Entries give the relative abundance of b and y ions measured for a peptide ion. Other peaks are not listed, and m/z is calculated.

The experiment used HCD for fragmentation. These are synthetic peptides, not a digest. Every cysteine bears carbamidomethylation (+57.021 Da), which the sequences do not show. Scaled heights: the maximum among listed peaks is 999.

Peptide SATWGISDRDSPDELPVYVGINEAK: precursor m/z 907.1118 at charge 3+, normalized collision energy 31
147.113 66 y1+
159.076 113 b2+
218.150 91 y2+
260.124 80 b3+
347.193 23 y3+
461.235 175 y4+
503.225 37 b5+
545.301 304 y10++
574.320 60 y5+
631.341 447 y6+
730.409 292 y7+
759.329 88 b14++
864.397 54 b16++
893.473 633 y8+
951.484 39 y17++
992.541 164 y9+
1052.513 108 y19++
1089.594 999 y10+
1109.055 56 y20++
1137.566 155 y21++
1176.528 113 b11+
1202.678 41 y11+
1230.606 90 y22++
1388.608 79 b13+
1517.650 254 b14+
1630.734 178 b15+

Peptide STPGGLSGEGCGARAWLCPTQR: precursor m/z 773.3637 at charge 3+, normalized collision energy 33
175.119 103 y1+
189.087 67 b2+
501.278 77 y4+
594.309 21 y9++
600.299 14 b7+
658.338 48 y11++
661.309 74 y5+
738.353 24 y12++
766.864 322 y13++
774.393 360 y6+
831.385 79 y14++
859.896 502 y15++
903.412 999 y16++
959.954 128 y17++
960.472 215 y7+
988.465 352 y18++
1008.457 49 b20++
1016.976 836 y19++
1031.509 46 y8+
1065.502 420 y20++

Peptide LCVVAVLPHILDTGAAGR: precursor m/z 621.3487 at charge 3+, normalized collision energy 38
175.119 103 y1+
232.140 31 y2+
274.122 807 b2+
303.178 37 y3+
373.190 199 b3+
431.236 81 y5+
505.773 420 y10++
532.284 467 y6+
554.299 599 y11++
610.841 72 y12++
642.364 42 b6+
647.311 222 y7+
660.375 32 y13++
695.894 73 y14++
745.428 58 y15++
760.395 595 y8+
873.479 523 y9+
1010.538 238 y10+
1107.591 999 y11+
1220.675 139 y12+
1319.743 50 y13+

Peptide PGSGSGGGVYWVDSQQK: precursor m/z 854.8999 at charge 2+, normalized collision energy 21
147.113 180 y1+
242.114 74 b3+
275.171 154 y2+
299.135 100 b4+
386.167 174 b5+
443.188 67 b6+
490.262 999 y4+
500.210 98 b7+
605.289 531 y5+
605.299 531 y10++
656.300 593 b9+
704.357 401 y6+
734.347 62 y14++
777.863 255 y15++
806.374 178 y16++
890.437 623 y7+
1005.442 269 b11+
1053.500 752 y8+
1104.511 305 b12+
1152.568 90 y9+
1209.590 143 y10+
1219.538 576 b13+
1266.611 116 y11+
1323.633 175 y12+
1434.628 131 b15+
1467.686 87 y14+
1562.687 111 b16+